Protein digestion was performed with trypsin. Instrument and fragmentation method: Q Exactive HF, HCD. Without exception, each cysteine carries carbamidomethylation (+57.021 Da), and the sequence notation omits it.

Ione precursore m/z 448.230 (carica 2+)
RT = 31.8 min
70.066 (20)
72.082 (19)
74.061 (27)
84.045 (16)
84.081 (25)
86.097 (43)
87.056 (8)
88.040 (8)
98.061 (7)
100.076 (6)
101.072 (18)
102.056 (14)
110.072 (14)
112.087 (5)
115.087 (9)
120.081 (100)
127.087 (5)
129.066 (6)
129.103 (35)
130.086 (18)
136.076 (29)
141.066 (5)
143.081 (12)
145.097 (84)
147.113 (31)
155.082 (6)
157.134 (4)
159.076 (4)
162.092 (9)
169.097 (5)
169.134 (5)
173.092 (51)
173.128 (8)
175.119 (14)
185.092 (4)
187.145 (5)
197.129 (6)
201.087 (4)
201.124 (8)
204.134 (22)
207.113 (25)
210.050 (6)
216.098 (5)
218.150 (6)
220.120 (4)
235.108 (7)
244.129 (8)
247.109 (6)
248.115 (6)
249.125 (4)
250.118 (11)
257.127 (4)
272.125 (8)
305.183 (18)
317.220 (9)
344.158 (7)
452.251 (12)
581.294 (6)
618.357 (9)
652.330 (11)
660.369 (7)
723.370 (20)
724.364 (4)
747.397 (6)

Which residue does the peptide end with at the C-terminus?
Residue: lysine (K).

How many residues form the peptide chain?
Length: 9 residues.

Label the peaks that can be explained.
y(1) +K 147.11; y(2) +G 204.13; y(3) +T 305.18; y(4) +F 452.25; y(5) +E 581.29; y(6) +A 652.33; y(7) +A 723.37; b(2) +TA 173.09; b(3) +A 244.13; y(1)-18 129.10; y(1)-17 130.09; b(2)-18 155.08; a(1) 74.06; a(2) 145.10; AA-28 internal 115.09; TG-18 internal 141.07; AA internal 143.08; TG internal 159.08; AE internal 201.09; FT internal 249.13; AAE internal 272.13; immonium E-18 84.05; immonium K-17 84.08; immonium E 102.06; immonium F 120.08

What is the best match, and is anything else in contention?
TAAAEFTGK
Match confidence: confident

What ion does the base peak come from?
The signal at m/z 120.081 is annotated immonium F: the immonium ion of phenylalanine.

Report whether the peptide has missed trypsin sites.
None present.

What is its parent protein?
Phosphoenolpyruvate carboxykinase [GTP] (pck-2, O02286, Caenorhabditis elegans), residues 497 to 505 (not unique: other genes encoding it, 1).